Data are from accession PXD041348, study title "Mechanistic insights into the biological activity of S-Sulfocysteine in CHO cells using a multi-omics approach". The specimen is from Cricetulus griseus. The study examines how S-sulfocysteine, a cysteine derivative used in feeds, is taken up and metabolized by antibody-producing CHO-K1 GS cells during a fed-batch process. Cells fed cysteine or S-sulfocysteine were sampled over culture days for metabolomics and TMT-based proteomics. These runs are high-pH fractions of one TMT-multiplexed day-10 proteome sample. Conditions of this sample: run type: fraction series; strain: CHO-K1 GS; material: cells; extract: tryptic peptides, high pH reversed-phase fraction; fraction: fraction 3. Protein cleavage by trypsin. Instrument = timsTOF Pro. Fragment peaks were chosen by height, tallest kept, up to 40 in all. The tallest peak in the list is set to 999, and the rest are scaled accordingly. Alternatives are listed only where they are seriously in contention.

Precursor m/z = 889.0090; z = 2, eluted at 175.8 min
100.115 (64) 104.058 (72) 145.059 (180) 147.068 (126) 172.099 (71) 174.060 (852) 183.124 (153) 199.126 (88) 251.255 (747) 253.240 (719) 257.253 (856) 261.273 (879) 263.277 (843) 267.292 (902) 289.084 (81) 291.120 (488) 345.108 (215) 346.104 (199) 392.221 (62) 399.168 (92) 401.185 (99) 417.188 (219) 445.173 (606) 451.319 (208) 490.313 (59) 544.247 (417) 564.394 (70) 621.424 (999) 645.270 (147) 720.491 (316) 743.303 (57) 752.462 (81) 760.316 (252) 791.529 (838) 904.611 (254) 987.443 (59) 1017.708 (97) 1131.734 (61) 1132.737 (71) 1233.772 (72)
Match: [Acetyl]-MDGVVTDLIAVGLK[TMTpro]
Reliability: firm
Modifications: acetylation on the N-terminus and a TMTpro tag on K14; Chemical formula: C73[13C]7H138N16[15N]2O24S; Calculated mass: 1776.0028 Da; Share of listed intensity explained: 42%; Cleavages seen: 12 of 13; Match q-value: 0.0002; Source protein: Polypyrimidine tract-binding protein 3 (Ptbp3, A0A8C2N1C7); Position in protein: 1-14; Species: Cricetulus griseus; Observed mass: 1776.003 Da; Stretches of unproven order: G12-L13
Annotated peaks:
- 174.060: b1
- 289.084: b2
- 346.104: b3
- 445.173: b4
- 451.319: y1
- 544.247: b5
- 621.424: y3
- 720.491: y4
- 760.316: b7
- 791.529: y5
- 904.611: y6
- 1017.708: y7
- 1132.737: y8
- 1233.772: y9